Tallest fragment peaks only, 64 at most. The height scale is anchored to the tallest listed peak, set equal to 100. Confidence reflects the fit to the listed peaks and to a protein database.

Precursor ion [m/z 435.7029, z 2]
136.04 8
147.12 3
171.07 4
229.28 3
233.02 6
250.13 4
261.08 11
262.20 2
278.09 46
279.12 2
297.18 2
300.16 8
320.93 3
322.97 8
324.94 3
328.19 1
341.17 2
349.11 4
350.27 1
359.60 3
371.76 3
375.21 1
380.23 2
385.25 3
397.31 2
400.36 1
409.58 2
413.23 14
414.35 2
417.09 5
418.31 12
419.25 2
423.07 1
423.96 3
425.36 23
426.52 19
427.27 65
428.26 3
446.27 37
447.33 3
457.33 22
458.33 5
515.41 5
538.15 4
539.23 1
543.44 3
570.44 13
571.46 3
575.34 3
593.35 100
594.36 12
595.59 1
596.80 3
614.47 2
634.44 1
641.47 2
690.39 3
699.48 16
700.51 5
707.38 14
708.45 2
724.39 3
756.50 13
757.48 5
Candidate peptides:
- YNFPSDK: 99%
Calculated mass: 869.3919 Da
Share of listed intensity explained: 47%
Backbone bonds with an ion: 5 of 6
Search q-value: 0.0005
Precursor neutral mass: 869.391 Da
Ion assignments: 147.12 -> y1 | 349.11 -> y3 | 446.27 -> y4 | 593.35 -> y5 | 707.38 -> y6 | 278.09 -> b2 | 425.36 -> b3 | 724.39 -> b6 | 575.34 -> y5-H2O | 690.39 -> y6-NH3 | 261.08 -> b2-NH3 | 250.13 -> a2 | 447.33 -> y4 isotope | 594.36 -> y5 isotope | 708.45 -> y6 isotope

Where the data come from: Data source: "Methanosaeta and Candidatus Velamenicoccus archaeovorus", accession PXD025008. Digestion enzyme: trypsin. Mass spectrometer LTQ Orbitrap Velos, fragmentation CID. Expect fragment mass errors of up to 0.5 m/z.